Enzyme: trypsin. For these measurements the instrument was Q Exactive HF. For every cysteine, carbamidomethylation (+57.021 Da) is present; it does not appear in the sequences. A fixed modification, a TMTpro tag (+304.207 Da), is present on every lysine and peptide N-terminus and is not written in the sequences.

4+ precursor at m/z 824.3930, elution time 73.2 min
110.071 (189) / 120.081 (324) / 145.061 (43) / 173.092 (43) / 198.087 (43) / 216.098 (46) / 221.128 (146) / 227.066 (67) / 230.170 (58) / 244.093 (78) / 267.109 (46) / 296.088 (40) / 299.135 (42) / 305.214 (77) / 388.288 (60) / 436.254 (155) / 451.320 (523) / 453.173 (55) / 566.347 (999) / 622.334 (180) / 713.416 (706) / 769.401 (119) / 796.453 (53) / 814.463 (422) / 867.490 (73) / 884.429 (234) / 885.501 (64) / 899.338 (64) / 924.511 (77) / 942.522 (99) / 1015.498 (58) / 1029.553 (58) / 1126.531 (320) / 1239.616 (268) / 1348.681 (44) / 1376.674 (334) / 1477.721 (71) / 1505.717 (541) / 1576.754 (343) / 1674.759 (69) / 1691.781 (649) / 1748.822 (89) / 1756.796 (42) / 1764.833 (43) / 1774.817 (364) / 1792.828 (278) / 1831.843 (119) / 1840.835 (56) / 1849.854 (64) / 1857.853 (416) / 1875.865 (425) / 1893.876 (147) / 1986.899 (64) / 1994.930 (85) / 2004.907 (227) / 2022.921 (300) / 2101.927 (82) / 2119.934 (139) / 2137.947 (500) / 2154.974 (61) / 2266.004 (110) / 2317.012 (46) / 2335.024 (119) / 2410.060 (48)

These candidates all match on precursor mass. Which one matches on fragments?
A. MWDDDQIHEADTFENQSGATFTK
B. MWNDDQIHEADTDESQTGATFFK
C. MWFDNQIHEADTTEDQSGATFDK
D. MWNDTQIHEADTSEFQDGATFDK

C, that is, MWFDNQIHEADTTEDQSGATFDK. Count the b and y ions that match: 3 for A, 3 for B, 23 for C and 11 for D.

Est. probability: 99%
Peak identities: 110.07 = H immonium, 120.08 = F immonium, 145.06 = int(SG), 173.09 = int(AT), 198.09 = int(QS-H2O), 216.10 = int(QS), 244.09 = int(DQ), 267.11 = int(HE), 305.21 = whole tag, 436.25 = b1, 451.32 = y1, 453.17 = int(HEAD), 566.35 = y2, 622.33 = b2, 713.42 = y3, 769.40 = b3, 796.45 = y4-H2O, 814.46 = y4, 867.49 = y5-H2O, 884.43 = b4, 885.50 = y5, 924.51 = y6-H2O, 942.52 = y6, 1029.55 = y7, 1126.53 = b6, 1239.62 = b7, 1348.68 = a8, 1376.67 = b8, 1477.72 = a9, 1505.72 = b9, 1576.75 = b10, 1674.76 = b11-NH3, 1691.78 = b11, 1764.83 = a12, 1774.82 = b12-H2O, 1792.83 = b12, 1875.87 = b13-H2O, 1893.88 = b13, 1994.93 = a14, 2004.91 = b14-H2O, 2022.92 = b14, 2119.93 = b15-H2O, 2137.95 = b15, 2266.00 = b16, 2335.02 = b17-H2O, 2410.06 = b18